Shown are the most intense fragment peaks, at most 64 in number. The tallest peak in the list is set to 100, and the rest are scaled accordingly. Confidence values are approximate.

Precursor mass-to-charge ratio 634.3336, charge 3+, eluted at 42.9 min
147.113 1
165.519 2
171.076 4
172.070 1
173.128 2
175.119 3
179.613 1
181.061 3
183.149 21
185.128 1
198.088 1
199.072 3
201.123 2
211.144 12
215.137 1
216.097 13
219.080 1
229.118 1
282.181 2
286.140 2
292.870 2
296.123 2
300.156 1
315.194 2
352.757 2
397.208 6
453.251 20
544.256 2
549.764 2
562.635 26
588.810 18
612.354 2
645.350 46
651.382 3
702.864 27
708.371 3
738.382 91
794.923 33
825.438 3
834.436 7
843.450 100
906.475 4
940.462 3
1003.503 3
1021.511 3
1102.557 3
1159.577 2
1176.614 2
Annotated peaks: 175.12 [y1+ +R] | 315.19 [y5++] | 453.25 [y7++ +FE] | 1176.61 [y10+ +GVD] | 588.81 [y10++] | 645.35 [y11++ +I] | 702.86 [y12++ +D] | 738.38 [y13++ +A] | 794.92 [y14++ +L] | 843.45 [y15++ +P] | 562.64 [y15+++] | 216.10 [b2+ +TN] | 612.35 [y5-NH3+] | 1003.50 [y8-NH3+] | 1102.56 [y9-NH3+] | 1159.58 [y10-NH3+] | 198.09 [b2-H2O+] | 199.07 [b2-NH3+] | 296.12 [b3-NH3+] | 183.15 [internal PL-CO] | 185.13 [internal LA] | 201.12 [internal DI-CO] | 211.14 [internal PL] | 229.12 [internal DI] | 282.18 [internal PLA] | 286.14 [internal DIG] | 300.16 [internal LAD] | 397.21 [internal PLAD]
Top hit: TNPLADIGVDFEAINRR - confident
Calculated monoisotopic mass: 1899.9803 Da
Error: -0.7 ppm
Share of listed intensity explained: 90%
Cleavages seen: 9 of 16
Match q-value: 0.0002
Order not fixed by the main ion series: T1-N2, G8-D10, F11-E12, A13-R16

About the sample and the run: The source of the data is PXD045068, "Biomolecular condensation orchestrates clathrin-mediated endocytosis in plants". Source organism: Arabidopsis thaliana. The sample: strain: PSB-D; material: cell suspension culture. Proteolysis was carried out with trypsin. Instrument used: Q Exactive.